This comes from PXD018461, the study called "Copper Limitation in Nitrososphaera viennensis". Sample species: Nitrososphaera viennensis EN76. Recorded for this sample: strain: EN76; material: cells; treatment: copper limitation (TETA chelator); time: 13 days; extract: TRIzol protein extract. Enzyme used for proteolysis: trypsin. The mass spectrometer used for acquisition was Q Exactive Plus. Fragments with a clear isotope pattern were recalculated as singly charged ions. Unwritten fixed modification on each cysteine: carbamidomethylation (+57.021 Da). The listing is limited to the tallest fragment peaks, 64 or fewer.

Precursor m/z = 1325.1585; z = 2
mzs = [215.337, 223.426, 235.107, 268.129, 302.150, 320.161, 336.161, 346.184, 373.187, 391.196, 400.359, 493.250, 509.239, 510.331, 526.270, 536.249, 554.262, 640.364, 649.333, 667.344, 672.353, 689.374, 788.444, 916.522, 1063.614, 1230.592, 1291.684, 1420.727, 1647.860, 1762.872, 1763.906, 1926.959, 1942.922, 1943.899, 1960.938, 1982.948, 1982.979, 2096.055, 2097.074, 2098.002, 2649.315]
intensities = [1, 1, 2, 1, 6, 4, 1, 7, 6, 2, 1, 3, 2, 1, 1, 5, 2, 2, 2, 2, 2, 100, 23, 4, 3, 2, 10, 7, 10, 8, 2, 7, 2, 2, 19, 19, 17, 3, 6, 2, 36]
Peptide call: AFTAYLGYDNIENNFKVPVFGNR (prob. 99%)
Elemental formula: C123H177N31O35
Monoisotopic mass: 2648.3023 Da
Share of listed intensity explained: 87%
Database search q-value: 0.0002
Protein match: 5-formaminoimidazole-4-carboxamide-1-(Beta)-D-ribofuranosyl 5'-monophosphate ligase (purP2, A0A060HJW3)
Organism: Nitrososphaera viennensis
Marked peaks:
internal AY: 235.107
b3-18: 302.150
b3: 320.161
y3: 346.184
b4-18: 373.187
b4: 391.196
y4: 493.250
a5: 526.270
b5-18: 536.249
b5: 554.262
b6-18: 649.333
b6: 667.344
y6-17: 672.353
y6: 689.374
y7: 788.444
y8: 916.522
y9: 1063.614
y11: 1291.684
y12: 1420.727
y14: 1647.860
y15: 1762.872
b17-18: 1942.922
b17-17: 1943.899
b17: 1960.938
y17: 1982.979
y18: 2096.055
y18 isotope: 2097.074
precursor: 2649.315